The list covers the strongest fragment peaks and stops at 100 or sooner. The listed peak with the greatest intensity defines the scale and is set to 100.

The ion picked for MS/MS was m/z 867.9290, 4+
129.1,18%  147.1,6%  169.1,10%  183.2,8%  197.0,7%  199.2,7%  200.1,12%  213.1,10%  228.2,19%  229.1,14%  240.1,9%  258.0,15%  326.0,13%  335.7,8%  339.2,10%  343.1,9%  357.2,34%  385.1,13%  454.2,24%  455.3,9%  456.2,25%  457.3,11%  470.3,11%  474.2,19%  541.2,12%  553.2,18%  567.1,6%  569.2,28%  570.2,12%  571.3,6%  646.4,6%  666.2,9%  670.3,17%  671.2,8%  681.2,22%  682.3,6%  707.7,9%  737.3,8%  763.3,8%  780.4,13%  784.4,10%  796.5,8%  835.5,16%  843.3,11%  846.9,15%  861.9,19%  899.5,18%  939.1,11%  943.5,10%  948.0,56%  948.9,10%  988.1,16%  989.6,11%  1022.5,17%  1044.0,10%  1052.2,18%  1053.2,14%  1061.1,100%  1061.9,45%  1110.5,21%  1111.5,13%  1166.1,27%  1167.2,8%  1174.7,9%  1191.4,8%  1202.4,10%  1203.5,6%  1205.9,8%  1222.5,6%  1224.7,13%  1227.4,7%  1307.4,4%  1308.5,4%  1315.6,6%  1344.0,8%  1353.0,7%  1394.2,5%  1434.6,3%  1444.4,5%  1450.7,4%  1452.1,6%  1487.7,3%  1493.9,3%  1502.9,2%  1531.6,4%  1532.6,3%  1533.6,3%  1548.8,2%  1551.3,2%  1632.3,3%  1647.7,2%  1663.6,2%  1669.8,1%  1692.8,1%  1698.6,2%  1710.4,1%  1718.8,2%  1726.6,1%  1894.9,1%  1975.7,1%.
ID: VEQVLPVEQVQVPEPEHSELGMDDNPVAQQK
How sure: very strong
Competing matches: none
Monoisotopic mass: 3467.6879 Da | Precursor mass error: -0.3 ppm | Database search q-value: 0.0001 | Order taken from the database: V1-Q3, V7-Q9, P13-E14, P15-H17, S18-E19, L20-D24, P26-V27, A28-Q30
Peak annotations: 147.1: y1 +K; 474.2: y4 +AQQ; 670.3: y6 +PV; 335.7: y6²⁺; 784.4: y7 +N; 1315.6: y12; 1531.6: y14 +SE; 1894.9: y17 +PEH; 948.0: y17²⁺; 1061.1: y19²⁺ +PE; 707.7: y19³⁺; 1110.5: y20²⁺ +V; 1174.7: y21²⁺ +Q; 1450.7: y26²⁺; 357.2: b3 +VEQ; 456.2: b4 +V; 569.2: b5 +L; 666.2: b6 +P; 1022.5: b9 +VEQ; 129.1: y1-H2O; 258.0: y2-NH3; 385.1: y3-H2O; 939.1: y17-H2O²⁺; 1052.2: y19-H2O²⁺; 339.2: b3-H2O; 899.5: y8 or y16²⁺; 457.3: b4 iso1; 570.2: b5 iso1; 671.2: y6 iso1; 1532.6: y14 iso1

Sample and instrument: This one is from Xenopus laevis. Recorded for this sample: material: egg extract; extract: biotinylated H3.3 N-terminal tail peptide pull-down, streptavidin beads. Digestion protease: trypsin. Mass spectrometer Orbitrap Fusion, fragmentation HCD. Low-resolution MS/MS; allow 0.5 m/z on fragment masses.